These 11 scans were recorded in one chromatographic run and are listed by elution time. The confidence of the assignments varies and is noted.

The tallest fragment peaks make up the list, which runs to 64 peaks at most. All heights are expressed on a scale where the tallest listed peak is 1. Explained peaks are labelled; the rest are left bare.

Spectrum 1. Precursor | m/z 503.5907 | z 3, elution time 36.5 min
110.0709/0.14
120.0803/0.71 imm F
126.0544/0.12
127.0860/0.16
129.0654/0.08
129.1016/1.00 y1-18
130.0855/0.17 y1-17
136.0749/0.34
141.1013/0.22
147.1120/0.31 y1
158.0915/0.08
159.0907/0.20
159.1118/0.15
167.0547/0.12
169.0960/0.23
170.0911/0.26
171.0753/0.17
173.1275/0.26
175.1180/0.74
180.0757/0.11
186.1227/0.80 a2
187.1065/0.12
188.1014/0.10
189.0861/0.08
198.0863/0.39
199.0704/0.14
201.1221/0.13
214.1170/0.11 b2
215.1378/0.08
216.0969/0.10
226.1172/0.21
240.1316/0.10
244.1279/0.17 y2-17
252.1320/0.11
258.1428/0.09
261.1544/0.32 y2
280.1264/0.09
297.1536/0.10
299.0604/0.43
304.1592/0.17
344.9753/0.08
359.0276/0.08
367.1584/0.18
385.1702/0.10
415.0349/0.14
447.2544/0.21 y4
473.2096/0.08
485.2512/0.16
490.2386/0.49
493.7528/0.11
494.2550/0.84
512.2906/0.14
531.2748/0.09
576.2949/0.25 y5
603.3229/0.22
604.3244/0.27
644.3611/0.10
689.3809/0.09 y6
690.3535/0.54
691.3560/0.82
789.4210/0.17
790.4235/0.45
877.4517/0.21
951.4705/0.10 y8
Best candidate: NVSEKDFLESVNK (prob. 0.99)
Apparently also in the isolation window: QSVSLWER, 2+, precursor 502.76. Ions: 175.12 -> y1, 216.10 -> b2, 304.16 -> y2, 490.24 -> y3, 603.32 -> y4, 690.35 -> y5, 789.42 -> y6

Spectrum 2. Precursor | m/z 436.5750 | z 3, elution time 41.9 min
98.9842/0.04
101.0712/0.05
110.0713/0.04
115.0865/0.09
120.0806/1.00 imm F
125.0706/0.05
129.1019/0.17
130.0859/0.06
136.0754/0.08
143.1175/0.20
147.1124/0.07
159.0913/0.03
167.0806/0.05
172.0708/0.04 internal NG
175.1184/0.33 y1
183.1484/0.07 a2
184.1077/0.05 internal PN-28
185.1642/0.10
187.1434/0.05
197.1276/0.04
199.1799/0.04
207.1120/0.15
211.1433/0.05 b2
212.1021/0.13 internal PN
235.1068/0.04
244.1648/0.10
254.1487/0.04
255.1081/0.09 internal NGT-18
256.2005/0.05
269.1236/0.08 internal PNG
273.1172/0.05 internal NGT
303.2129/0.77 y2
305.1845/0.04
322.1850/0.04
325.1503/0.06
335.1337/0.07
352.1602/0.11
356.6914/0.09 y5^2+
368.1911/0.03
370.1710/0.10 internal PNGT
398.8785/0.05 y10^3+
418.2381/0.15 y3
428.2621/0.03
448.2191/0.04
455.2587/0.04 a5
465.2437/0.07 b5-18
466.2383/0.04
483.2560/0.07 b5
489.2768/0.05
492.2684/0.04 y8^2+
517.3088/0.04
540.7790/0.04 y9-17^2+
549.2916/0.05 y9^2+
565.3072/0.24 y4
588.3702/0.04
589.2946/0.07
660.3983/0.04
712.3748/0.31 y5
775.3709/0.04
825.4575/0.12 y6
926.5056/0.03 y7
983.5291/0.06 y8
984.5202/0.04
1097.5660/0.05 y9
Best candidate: LPNGTIFFDKR (prob. 0.99)

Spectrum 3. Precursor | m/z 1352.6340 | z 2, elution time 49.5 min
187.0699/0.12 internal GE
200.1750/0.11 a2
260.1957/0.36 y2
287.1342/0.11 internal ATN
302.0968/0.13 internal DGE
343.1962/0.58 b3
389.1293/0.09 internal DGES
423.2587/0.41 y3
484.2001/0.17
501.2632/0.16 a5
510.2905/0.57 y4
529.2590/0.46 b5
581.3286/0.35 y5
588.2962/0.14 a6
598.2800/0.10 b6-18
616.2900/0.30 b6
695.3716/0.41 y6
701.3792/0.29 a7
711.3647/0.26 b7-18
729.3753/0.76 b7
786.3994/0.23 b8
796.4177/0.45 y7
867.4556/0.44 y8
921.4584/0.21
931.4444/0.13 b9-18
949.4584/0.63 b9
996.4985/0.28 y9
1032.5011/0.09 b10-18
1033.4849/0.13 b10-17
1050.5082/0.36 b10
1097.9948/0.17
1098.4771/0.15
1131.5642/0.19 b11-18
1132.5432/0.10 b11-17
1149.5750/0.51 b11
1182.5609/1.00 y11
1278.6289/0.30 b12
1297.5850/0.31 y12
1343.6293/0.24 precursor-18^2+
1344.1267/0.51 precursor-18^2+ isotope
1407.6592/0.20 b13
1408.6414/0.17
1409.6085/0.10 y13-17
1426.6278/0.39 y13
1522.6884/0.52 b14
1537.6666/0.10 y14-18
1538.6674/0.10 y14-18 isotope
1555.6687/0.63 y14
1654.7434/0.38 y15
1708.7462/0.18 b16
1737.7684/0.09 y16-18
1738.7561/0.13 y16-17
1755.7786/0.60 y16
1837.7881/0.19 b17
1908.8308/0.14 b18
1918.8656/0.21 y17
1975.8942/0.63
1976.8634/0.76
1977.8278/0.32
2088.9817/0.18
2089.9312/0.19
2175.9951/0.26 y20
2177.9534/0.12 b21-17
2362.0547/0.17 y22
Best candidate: KVDGESLGYTVEEDGEEATNASYIK (prob. 0.99)

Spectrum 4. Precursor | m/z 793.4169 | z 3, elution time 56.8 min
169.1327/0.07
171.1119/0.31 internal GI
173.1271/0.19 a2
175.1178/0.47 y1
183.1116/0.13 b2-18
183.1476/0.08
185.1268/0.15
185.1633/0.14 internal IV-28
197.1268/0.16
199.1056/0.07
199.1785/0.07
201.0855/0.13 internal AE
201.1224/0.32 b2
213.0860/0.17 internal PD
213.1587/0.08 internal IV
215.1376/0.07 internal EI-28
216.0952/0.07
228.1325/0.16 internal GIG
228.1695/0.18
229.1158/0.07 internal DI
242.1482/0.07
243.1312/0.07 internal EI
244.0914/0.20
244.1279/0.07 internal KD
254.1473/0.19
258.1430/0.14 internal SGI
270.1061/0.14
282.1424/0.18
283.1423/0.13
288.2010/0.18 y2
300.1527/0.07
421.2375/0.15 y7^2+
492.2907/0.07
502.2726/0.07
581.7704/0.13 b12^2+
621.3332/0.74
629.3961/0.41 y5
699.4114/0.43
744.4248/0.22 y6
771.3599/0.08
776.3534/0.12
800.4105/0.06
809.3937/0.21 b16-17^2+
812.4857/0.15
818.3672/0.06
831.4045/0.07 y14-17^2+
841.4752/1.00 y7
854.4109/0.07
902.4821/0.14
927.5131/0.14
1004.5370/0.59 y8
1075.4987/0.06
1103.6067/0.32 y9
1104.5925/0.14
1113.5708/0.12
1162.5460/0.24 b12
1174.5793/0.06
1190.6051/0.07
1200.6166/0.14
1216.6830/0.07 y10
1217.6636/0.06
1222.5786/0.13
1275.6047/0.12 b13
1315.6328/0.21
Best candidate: VTSGIGGKDM[+15.9949]AEIVYPDIVELR (prob. 0.90)

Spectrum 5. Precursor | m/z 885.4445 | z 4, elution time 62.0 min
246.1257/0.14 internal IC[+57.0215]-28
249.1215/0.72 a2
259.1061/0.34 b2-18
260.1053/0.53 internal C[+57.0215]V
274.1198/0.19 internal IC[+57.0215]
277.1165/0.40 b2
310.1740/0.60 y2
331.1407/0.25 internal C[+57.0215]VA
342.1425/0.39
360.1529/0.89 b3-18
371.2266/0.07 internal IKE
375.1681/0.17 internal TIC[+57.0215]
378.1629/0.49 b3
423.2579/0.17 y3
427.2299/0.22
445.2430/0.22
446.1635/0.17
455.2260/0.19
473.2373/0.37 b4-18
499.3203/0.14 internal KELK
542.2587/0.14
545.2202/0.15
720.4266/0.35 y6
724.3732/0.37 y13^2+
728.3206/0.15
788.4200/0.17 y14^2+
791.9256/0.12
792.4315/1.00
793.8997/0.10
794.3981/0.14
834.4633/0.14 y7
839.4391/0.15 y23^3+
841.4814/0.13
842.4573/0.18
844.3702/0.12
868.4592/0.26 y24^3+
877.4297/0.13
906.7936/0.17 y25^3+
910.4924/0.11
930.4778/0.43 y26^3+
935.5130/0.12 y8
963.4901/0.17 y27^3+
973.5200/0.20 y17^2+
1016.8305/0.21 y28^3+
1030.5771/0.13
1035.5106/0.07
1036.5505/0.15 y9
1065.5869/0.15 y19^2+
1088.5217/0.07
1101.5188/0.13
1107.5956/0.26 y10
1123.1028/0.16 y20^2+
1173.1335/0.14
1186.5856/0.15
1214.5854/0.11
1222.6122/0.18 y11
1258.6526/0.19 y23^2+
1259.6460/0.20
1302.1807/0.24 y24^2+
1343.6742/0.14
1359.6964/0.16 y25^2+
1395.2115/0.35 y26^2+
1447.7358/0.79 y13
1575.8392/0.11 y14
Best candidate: EFTIC[+57.0215]VADSGDVDAIKELKPQDATTNPSLIYK (prob. 0.99)

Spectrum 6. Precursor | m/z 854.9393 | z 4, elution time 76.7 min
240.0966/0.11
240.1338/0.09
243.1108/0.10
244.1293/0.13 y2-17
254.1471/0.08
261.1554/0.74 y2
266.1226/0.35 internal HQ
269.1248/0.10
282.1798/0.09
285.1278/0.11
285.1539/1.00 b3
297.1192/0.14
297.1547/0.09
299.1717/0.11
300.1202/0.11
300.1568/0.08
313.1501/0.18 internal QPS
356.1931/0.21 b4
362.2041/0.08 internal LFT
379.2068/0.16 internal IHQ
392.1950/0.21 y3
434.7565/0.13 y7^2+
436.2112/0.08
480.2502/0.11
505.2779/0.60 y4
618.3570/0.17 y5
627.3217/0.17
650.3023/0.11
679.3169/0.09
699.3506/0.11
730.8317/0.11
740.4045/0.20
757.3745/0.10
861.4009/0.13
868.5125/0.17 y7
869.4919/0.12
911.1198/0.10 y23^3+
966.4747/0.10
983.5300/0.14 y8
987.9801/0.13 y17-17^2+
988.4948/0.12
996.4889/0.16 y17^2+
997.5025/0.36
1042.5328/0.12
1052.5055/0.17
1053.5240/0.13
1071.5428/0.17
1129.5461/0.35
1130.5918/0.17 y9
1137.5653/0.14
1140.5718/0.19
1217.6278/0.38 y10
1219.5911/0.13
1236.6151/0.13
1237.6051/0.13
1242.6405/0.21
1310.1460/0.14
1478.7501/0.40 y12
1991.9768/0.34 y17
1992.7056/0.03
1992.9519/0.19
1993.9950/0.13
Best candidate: VANAGSSVLFTIHQPSSEIFNSFDHLILMNK (prob. 0.90)

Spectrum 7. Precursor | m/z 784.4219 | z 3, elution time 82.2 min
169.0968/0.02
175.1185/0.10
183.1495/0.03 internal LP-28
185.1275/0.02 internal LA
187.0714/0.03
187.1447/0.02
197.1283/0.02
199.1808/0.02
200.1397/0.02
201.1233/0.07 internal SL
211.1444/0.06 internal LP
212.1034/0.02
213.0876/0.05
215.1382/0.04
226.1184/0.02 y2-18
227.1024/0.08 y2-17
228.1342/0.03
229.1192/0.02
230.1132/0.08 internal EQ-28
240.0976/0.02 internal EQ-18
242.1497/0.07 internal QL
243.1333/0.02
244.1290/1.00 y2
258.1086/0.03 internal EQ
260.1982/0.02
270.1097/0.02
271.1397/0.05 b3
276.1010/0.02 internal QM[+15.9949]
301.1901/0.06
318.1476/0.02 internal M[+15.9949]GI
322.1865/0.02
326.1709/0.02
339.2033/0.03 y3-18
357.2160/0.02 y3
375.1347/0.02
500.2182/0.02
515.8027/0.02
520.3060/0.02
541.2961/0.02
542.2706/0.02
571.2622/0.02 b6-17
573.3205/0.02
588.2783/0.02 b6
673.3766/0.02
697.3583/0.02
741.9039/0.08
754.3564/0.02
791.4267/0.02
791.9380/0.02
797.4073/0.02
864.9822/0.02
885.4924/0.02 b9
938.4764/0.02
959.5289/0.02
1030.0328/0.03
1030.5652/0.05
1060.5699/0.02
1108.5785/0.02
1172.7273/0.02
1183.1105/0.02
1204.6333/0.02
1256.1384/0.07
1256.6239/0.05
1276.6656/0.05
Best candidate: AAQM[+15.9949]GILALM[+15.9949]VHEQLGVSLLPQ (prob. 0.60)

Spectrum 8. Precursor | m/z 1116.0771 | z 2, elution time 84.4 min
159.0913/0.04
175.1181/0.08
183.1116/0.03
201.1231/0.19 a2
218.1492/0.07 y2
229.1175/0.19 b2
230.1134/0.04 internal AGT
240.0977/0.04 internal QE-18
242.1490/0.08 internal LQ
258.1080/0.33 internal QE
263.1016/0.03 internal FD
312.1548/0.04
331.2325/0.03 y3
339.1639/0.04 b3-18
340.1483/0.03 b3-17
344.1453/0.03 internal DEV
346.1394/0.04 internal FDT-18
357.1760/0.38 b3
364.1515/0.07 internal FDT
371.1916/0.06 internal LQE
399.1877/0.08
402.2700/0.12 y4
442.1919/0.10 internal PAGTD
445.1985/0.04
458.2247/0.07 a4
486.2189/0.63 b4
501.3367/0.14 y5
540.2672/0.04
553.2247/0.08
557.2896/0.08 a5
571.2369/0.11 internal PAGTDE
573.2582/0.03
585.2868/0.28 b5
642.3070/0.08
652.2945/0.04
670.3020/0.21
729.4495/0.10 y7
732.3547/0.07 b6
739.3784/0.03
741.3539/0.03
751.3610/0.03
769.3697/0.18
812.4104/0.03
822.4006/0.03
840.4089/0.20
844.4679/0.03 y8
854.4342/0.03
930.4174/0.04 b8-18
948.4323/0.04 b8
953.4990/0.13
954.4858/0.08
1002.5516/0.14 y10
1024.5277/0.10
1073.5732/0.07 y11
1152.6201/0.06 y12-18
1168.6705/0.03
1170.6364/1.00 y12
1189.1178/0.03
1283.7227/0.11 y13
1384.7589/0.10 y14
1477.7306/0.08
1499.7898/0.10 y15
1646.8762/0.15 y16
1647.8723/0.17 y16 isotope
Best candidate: DLQEVFDTLPAGTDEVVALAK (prob. 0.99)

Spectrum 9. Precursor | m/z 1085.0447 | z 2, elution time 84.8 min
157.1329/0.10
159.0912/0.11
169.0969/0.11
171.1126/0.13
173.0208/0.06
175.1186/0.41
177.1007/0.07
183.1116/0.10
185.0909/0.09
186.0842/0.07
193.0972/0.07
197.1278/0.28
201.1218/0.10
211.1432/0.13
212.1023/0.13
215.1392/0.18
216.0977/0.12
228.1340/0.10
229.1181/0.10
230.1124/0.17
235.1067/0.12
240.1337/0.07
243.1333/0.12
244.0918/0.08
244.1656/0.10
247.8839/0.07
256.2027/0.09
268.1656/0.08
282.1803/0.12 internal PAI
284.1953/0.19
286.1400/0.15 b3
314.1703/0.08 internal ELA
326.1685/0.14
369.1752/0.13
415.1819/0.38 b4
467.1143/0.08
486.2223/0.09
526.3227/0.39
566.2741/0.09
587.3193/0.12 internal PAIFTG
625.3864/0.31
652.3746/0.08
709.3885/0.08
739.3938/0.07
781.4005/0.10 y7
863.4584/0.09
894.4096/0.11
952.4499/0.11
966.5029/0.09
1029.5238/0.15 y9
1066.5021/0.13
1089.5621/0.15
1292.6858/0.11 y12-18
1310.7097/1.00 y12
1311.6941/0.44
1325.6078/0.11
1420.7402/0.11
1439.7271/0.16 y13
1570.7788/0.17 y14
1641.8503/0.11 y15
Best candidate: DGLELAMEPAIFTGSDYLVK (prob. 0.90)

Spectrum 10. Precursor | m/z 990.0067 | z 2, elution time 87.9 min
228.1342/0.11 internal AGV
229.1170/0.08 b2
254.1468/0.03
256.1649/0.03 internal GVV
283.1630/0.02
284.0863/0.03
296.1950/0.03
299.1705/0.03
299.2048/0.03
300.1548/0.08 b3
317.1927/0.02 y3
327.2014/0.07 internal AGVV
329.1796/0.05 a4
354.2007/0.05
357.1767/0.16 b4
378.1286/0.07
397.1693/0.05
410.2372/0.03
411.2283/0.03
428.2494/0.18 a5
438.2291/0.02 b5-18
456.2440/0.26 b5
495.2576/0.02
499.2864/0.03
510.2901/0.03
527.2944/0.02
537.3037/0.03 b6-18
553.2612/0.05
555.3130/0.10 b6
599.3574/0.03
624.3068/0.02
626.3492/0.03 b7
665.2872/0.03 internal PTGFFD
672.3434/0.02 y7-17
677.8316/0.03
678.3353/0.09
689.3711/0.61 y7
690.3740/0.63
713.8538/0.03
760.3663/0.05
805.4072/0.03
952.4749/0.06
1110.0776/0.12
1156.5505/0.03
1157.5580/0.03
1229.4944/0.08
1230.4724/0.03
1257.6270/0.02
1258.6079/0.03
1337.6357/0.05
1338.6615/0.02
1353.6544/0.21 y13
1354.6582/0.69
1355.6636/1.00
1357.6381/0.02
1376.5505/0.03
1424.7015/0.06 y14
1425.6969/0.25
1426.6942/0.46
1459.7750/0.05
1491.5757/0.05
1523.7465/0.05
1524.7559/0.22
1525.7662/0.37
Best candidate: DLAGVVAPTGFFDPAGFAAR (prob. 0.90)

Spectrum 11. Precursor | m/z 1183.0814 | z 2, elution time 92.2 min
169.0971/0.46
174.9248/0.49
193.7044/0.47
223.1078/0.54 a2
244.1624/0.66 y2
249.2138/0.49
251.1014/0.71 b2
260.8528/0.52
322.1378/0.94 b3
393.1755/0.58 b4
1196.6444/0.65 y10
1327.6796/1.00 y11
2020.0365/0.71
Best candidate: SYAAAGQFELMNLYQSLFSPK (prob. 0.90)

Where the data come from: Sample species: Phaeodactylum tricornutum. Recorded for this sample: material: cells. Cleaved with trypsin. MS instrument: Q Exactive Plus.